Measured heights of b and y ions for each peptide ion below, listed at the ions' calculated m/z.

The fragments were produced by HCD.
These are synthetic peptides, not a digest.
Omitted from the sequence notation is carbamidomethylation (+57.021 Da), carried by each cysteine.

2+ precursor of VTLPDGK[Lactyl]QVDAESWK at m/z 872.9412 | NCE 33
[
147.113  21 y1
201.123  48 b2
314.207  3 b3
333.192  21 y2
420.224  35 y3
456.245  4 b8++
549.267  13 y4
583.309  3 b6
620.304  30 y5
667.815  2 y11++
706.849  1 b13++
716.341  100 y12++
735.331  39 y6
772.883  14 y13++
834.399  36 y7
962.458  32 y8
1125.579  2 b10
1162.574  9 y9
1219.595  43 y10
1334.622  30 y11
1412.690  4 b13
1431.675  79 y12
1544.759  3 y13
]

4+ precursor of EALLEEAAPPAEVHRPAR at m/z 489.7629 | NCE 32
[
175.119  21 y1
201.087  6 b2
212.794  1 y5+++
314.171  7 b3
318.688  1 y5++
343.209  3 y3
344.861  3 y9+++
368.222  1 y6++
377.212  40 y10+++
427.255  5 b4
432.744  1 y7++
468.262  9 y8++
516.789  60 y9++
556.298  7 b5
565.315  100 y10++
570.965  1 b16+++
600.833  12 y11++
636.352  15 y12++
685.340  8 b6
700.873  2 y13++
735.437  2 y6
756.377  9 b7
827.415  1 b8
878.479  10 y16++
935.517  1 y8
1032.570  1 y9
]

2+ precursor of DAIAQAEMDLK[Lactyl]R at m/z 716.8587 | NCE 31
[
175.119  100 y1
187.071  49 b2
300.155  57 b3
371.193  24 b4
375.235  24 y2
432.218  6 y6++
488.319  19 y3
499.251  13 b5
531.766  4 y8++
570.288  8 b6
603.346  13 y4
699.331  1 b7
734.387  71 y5
863.429  25 y6
934.466  60 y7
1062.525  33 y8
1133.562  42 y9
1246.646  6 y10
]

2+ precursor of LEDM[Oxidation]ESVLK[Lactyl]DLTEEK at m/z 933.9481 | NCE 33
[
147.113  34 y1
243.134  8 b2
276.155  51 y2
405.198  22 y3
506.246  100 y4
617.332  8 y10++
619.330  56 y5
877.406  9 y14++
1233.657  45 y10
]

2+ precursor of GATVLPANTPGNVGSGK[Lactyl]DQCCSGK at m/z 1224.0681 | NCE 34
[
230.114  100 b3
329.182  85 b4
442.266  16 b5
1468.615  48 y13
]